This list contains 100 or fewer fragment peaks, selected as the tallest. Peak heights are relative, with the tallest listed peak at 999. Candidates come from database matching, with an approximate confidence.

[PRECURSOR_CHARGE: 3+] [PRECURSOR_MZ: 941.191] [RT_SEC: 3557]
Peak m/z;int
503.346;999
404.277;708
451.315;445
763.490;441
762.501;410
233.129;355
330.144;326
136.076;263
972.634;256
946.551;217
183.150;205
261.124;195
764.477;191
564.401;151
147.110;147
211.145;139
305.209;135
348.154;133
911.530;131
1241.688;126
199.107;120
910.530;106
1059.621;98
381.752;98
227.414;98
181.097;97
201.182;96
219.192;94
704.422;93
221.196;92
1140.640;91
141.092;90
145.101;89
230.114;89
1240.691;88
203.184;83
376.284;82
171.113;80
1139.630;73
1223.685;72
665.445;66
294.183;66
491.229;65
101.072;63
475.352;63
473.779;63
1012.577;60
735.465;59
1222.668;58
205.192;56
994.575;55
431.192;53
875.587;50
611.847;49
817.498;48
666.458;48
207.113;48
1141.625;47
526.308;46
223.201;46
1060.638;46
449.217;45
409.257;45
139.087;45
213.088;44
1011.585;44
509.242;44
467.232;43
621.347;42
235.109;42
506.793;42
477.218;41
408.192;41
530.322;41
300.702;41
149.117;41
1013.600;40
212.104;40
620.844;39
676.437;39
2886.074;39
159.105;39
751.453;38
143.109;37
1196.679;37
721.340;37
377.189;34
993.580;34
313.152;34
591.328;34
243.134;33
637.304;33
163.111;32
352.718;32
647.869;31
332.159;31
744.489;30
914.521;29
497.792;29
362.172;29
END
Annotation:
451.315 → y1
751.453 → y4
914.521 → y5
591.328 → b3
704.422 → b4
817.498 → b5
946.551 → b6
1059.621 → b7
1222.668 → b8
101.072 → Q immonium
136.076 → Y immonium
305.209 → intact tag
Likeliest peptide: (itraq8)-GTQLLEIYALEIQMYTAQK(itraq8) (0.90)
Modified residues: an iTRAQ 8-plex tag on the N-terminus and an iTRAQ 8-plex tag on K19 | Elemental formula: C114[13C]14H209N29[15N]2O37S | Theoretical neutral mass: 2820.5557 Da | Explained intensity: 15%

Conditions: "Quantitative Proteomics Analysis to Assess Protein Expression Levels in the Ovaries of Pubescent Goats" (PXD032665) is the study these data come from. The sample was prepared from Capra hircus. Sample conditions: strain: Anhui white goat; material: ovary; itraq mix: prepubertal and pubertal ovaries. The proteins were cleaved with trypsin. Analysis was carried out on Q Exactive HF.